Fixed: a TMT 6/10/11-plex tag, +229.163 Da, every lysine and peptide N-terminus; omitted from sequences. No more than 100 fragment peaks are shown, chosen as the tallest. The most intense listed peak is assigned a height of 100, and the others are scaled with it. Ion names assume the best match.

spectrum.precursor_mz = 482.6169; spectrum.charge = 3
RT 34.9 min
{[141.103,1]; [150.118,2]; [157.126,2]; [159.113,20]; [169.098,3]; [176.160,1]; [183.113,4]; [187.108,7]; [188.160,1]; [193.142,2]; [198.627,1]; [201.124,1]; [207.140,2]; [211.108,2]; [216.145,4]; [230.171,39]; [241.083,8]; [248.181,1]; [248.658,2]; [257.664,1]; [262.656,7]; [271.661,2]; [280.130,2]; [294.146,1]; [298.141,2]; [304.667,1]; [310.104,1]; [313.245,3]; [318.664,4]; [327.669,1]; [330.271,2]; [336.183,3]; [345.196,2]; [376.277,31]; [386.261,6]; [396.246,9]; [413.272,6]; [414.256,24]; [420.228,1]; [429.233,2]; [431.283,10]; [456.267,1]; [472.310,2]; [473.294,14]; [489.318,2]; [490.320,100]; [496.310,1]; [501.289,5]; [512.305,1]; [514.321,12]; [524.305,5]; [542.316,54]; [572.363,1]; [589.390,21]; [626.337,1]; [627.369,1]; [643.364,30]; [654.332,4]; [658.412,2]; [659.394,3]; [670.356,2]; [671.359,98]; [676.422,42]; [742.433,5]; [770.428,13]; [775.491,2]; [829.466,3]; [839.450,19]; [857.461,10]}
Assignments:
376.277: y_1+
490.320: y_2+
589.390: y_3+
676.422: y_4+
775.491: y_5+
414.256: b_2+
542.316: b_3+
671.359: b_4+
770.428: b_5+
857.461: b_6+
472.310: y_2-H2O+
473.294: y_2-NH3+
572.363: y_3-NH3+
658.412: y_4-H2O+
659.394: y_4-NH3+
396.246: b_2-H2O+
524.305: b_3-H2O+
654.332: b_4-NH3+
839.450: b_6-H2O+
386.261: a_2+
514.321: a_3+
643.364: a_4+
742.433: a_5+
829.466: a_6+
159.113: internal-VS-CO
169.098: internal-VS-H2O
187.108: internal-VS
230.171: intact tag
Rank 1: PSQEVSVNK
Estimated confidence: 0.99
PTMs: only the fixed ones; Formula: C57[13C]8H110N14[15N]2O20; Monoisotopic mass: 1444.8291 Da; Precursor mass error: -0.2 ppm; Matched intensity: 85%; Bond coverage: 7 of 8; Organism: Drosophila melanogaster; Observed mass: 1444.829 Da; Stretches of unproven order: P1-S2

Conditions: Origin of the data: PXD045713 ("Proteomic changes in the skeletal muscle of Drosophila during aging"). The sample was obtained from Drosophila melanogaster. Sample conditions: run type: fraction series; strain: w1118; material: thorax (skeletal muscle), male; mixed conditions: age 1 week and 8 weeks; fraction: 13. Digestion enzyme: trypsin. The peptide ions were fragmented by HCD; the mass spectrometer was Orbitrap Fusion.